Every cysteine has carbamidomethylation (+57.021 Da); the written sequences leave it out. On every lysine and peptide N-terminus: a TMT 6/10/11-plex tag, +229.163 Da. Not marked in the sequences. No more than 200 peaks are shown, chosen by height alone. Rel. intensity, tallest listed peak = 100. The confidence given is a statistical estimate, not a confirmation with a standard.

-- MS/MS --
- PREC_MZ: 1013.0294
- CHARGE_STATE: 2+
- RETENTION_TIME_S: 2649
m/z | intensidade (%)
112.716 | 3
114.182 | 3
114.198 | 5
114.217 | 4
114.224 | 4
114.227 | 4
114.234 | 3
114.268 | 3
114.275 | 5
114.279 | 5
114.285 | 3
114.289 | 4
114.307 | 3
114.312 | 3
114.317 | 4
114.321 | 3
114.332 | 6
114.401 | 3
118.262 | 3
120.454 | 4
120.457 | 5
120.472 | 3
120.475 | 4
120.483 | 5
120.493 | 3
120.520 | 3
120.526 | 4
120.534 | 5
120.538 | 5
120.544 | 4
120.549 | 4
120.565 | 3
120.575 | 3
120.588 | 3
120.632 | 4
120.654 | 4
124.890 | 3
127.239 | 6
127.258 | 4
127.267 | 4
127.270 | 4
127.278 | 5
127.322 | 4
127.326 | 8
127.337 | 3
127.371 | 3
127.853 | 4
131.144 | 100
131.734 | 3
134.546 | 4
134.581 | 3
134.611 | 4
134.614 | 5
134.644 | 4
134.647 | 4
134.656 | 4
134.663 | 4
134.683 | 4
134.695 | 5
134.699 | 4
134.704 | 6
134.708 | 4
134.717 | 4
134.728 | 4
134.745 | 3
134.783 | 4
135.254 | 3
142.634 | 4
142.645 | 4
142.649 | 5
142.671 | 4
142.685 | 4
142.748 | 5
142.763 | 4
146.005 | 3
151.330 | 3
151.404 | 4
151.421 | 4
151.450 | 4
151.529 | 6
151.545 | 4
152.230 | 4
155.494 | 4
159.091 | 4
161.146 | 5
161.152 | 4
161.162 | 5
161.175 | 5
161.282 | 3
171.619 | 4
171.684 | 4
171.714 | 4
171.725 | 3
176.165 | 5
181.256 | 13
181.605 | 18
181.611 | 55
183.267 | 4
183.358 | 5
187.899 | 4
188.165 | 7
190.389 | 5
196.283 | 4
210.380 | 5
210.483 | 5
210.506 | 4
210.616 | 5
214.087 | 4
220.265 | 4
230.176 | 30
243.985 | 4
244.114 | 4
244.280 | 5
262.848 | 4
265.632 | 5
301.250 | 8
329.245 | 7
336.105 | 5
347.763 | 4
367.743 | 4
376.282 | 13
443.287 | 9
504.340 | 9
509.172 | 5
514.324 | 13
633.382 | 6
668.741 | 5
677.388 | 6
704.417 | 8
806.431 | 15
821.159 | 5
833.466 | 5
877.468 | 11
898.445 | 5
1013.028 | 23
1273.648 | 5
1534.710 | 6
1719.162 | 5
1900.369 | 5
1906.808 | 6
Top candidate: VNAYEAWEEAEQK, almost certain
PTMs: only the fixed ones; Elemental formula: C85[13C]8H139N19[15N]2O29; Theoretical neutral mass: 2024.0257 Da; Matched intensity: 28%; Bonds covered: 11 of 12; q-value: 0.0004; Protein: PhoH-like protein (ybeZ, P0A9K5); Specificity: one end was not made by the enzyme; Residues whose order the peaks leave open: W7-E8
Annotated peaks:
376.28: y1
504.34: y2
633.38: y3
704.42: y4
833.47: y5
329.25: b1
443.29: b2
514.32: b3
677.39: b4
806.43: b5
877.47: b6
301.25: a1
1013.03: precursor^2
159.09: imm(W)
131.14: tag reporter

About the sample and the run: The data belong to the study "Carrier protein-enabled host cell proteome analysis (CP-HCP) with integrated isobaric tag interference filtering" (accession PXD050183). Sample organism: Escherichia coli. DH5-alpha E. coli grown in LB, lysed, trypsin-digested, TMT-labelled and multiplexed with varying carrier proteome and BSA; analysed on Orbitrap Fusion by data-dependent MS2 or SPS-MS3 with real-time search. Experimental condition: strain: DH5-alpha; material: cell lysate digest; medium: LB broth. Digestion: trypsin. Acquired on Orbitrap Fusion with HCD.